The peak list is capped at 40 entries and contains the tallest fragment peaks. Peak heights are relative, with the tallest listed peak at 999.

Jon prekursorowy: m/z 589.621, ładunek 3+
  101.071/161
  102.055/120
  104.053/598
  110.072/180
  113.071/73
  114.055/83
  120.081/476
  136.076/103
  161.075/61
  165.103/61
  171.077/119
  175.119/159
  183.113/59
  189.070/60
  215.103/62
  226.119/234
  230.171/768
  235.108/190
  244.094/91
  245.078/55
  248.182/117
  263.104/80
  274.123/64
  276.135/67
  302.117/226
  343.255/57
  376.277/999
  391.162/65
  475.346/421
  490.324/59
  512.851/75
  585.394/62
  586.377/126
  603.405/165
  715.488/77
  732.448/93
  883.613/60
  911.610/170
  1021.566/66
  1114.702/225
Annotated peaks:
* 376.277 = y1 +K[TMT6plex]
* 475.346 = y2 +V
* 603.405 = y3 +Q
* 732.448 = y4 +E
* 114.055 = b1 +[Acetyl]-A
* 171.077 = b2 +G
* 302.117 = b3 +M
* 585.394 = y3-H2O
* 586.377 = y3-NH3
* 274.123 = a3
* 161.075 = GM-CO internal
* 189.070 = GM internal
* 215.103 = VD internal
* 235.108 = DF-CO internal
* 244.094 = QD internal
* 245.078 = DE internal
* 263.104 = DF internal
* 276.135 = FQ internal
* 391.162 = DFQ internal
* 101.071 = immonium Q
* 102.055 = immonium E
* 104.053 = immonium M
* 120.081 = immonium F
* 230.171 = cleaved tag
Possible sequences:
#1 [Acetyl]-AGMVDFQDEEQVK[TMT6plex] - secure
Modifications: acetylation on the N-terminus and a TMT 6/10/11-plex tag on K13 | Explained intensity: 75% | From protein: Cytochrome c oxidase assembly factor 7 (COA7, Q96BR5) | Location: 2-14

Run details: Source species: Homo sapiens. Recorded for this sample: strain: iPSC line with NKX2-1 GFP and SFTPC tdTomato reporters; material: iPSC-derived alveolar epithelial type 2 cells; genotype: doxycycline-inducible KRAS G12D in AAVS1; extract: whole proteome; tmt mix: doxycycline vs vehicle. The proteins had been digested by trypsin. Instrument of acquisition: Q Exactive HF-X. Processing: isotope clusters collapsed and converted to charge 1; other peaks left as measured.